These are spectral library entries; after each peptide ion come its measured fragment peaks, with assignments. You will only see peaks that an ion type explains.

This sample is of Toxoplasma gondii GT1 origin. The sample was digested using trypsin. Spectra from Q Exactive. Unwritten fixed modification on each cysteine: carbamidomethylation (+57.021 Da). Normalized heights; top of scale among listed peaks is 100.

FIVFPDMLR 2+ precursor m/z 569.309
86.097=66 = immonium L/I|120.081=68 = immonium F|175.119=14 = y1|185.164=6 = int(IV-CO)|213.086=3 = int(PD)|213.159=4 = int(IV)|219.149=11 = int(VF-CO)|233.164=100 = a2|247.144=5 = int(VF)|261.159=58 = b2
288.202=2 = y2|307.161=8 = y5-H2O²⁺|316.165=14 = y5²⁺|344.125=5 = int(PDM)|360.227=11 = b3|389.699=3 = y6²⁺|419.242=29 = y3|457.209=3 = int(PDML)|534.271=6 = y4|614.294=7 = y5-NH3
631.322=69 = y5|761.366=4 = y6-NH3|778.390=56 = y6|877.458=89 = y7|990.537=3 = y8
Estimated probability: 99%

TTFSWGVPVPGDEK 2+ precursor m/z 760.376
120.081=26 = immonium F|129.102=9 = y1-H2O|130.086=5 = y1-NH3|147.113=4 = y1|159.091=8 = immonium W|169.133=2 = int(VP-CO)|175.106=3 = a2|185.091=8 = b2-H2O|197.127=4 = int(VP)|203.102=8 = b2
235.107=3 = int(FS)|258.144=5 = y2-H2O|270.107=4 = int(PGD)|274.118=3 = int(SW)|276.156=5 = y2|331.140=3 = int(SWG)|332.160=7 = b3-H2O|399.150=8 = int(PGDE)|419.189=4 = b4-H2O|448.205=3 = y4
466.228=3 = int(PVPGD)|527.246=7 = y5-H2O|545.255=100 = y5|577.275=3 = y11-NH3²⁺|605.268=2 = b5-H2O|662.289=4 = b6-H2O|741.375=43 = y7|840.438=5 = y8|897.465=18 = y9|1083.541=7 = y10
1170.575=7 = y11
Estimated probability: 99%

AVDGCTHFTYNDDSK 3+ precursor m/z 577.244
120.081=8 = immonium F|129.102=23 = y1-H2O|130.087=9 = y1-NH3|133.043=7 = immonium C(cam)|136.076=20 = immonium Y|143.118=100 = a2|147.113=13 = y1|171.113=25 = b2|216.135=7 = y2-H2O|234.145=37 = y2
333.087=6 = int(DGC)|349.172=10 = y3|464.203=4 = y4|563.748=7 = y9²⁺|614.266=4 = y10²⁺|694.287=4 = y11²⁺|722.795=16 = y12²⁺|741.303=10 = b7|771.307=7 = y13-H2O²⁺|771.801=8 = y13-NH3²⁺
780.304=23 = y13²⁺|780.810=38 = y13²⁺+i|842.354=22 = y7|971.406=4 = b9-H2O|989.421=28 = b9|1126.494=12 = y9|1227.515=5 = y10
Estimated probability: 99%

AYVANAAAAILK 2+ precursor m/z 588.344
84.081=11 = immonium K-NH3|86.097=51 = immonium L/I|129.102=16 = y1-H2O|130.087=7 = y1-NH3|136.076=62 = immonium Y|143.118=17 = int(VA-CO)|147.113=14 = y1|171.113=13 = int(VA)|186.089=7 = int(AN)|207.113=100 = a2
214.119=4 = int(AAA)|235.108=98 = b2|257.124=6 = int(ANA)|260.197=13 = y2|285.157=8 = int(VAN)|327.203=6 = int(AAAI)|328.162=8 = int(ANAA)|334.176=32 = b3|373.280=11 = y3|444.320=10 = y4
502.232=7 = b5-NH3|515.356=16 = y5|586.393=23 = y6|657.431=17 = y7|771.474=40 = y8|825.482=5 = y9-NH3|842.511=68 = y9|941.574=26 = y10
Estimated probability: 99%

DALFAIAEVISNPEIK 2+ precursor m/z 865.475
120.081=45 = immonium F|129.102=14 = y1-H2O|130.086=11 = y1-NH3|147.112=15 = y1|159.076=8 = a2|185.128=9 = int(AL)|187.071=30 = b2|219.112=11 = int(FA)|227.103=23 = int(PE)|233.164=8 = int(LF-CO)
260.196=23 = y2|261.159=9 = int(LF)|272.160=10 = a3|300.155=80 = b3|332.196=18 = int(ALF)|340.186=12 = int(PEI)|341.145=7 = int(NPE)|403.230=9 = int(ALFA)|447.223=34 = b4|454.229=7 = int(NPEI)
486.292=100 = y4|490.266=21 = a5|500.247=13 = b5-H2O|518.260=67 = b5|600.336=30 = y5|603.354=7 = a6|631.343=23 = b6|687.367=54 = y6|800.451=46 = y7|831.419=16 = b8
899.520=34 = y8|930.489=11 = b9|1028.559=45 = y9|1099.596=88 = y10|1212.678=39 = y11|1283.713=27 = y12|1430.780=10 = y13
Estimated probability: 99%